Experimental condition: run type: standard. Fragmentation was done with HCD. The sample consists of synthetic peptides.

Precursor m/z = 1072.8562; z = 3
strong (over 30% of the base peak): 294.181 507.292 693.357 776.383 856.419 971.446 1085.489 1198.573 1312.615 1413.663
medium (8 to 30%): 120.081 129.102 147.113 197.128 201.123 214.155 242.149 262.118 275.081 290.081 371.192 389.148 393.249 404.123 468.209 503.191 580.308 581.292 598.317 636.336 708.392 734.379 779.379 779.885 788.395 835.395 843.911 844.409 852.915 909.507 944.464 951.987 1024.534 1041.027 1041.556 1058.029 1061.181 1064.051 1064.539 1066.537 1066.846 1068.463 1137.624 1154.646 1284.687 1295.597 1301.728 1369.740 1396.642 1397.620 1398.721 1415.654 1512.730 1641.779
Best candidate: QLENLKSLDLFNC(cam)EVTNLNDYGENVFK
Conf.: confident, 99%
Formula: C141H218N36O48S
Monoisotopic mass: 3215.5445 Da
Mass error: +0.7 ppm
Matched intensity: 85%
Cleavages seen: 19 of 26
Measured neutral mass: 3215.547 Da
Residues whose order the peaks leave open: Q1-L2, N4-L5, K6-D9, F11-C13
What each peak is:
147.113	y1
294.181	y2
393.249	y3
197.128	y3²⁺
507.292	y4
636.336	y5
693.357	y6
856.419	y7
971.446	y8
1085.489	y9
1198.573	y10
1312.615	y11
1413.663	y12
1512.730	y13
1641.779	y14
242.149	b2
371.192	b3
598.317	b5
1041.556	b9
1154.646	b10
788.395	b13²⁺
852.915	b14²⁺
1066.537	b18²⁺
129.102	y1-H2O
1068.463	y9-NH3
1295.597	y11-NH3
1396.642	y12-NH3
468.209	b4-NH3
580.308	b5-H2O
581.292	b5-NH3
909.507	b8-NH3
1024.534	b9-NH3
1137.624	b10-NH3
1284.687	b11-NH3
1398.721	b12-NH3
779.885	b13-NH3²⁺
843.911	b14-H2O²⁺
844.409	b14-NH3²⁺
944.464	b16-NH3²⁺
1058.029	b18-NH3²⁺
214.155	a2
1066.846	precursor-H2O³⁺
201.123	internal SL
262.118	internal FN
275.081	internal NC(cam)
290.081	internal C(cam)E
389.148	internal C(cam)EV
404.123	internal NC(cam)E
503.191	internal NC(cam)EV
120.081	F immonium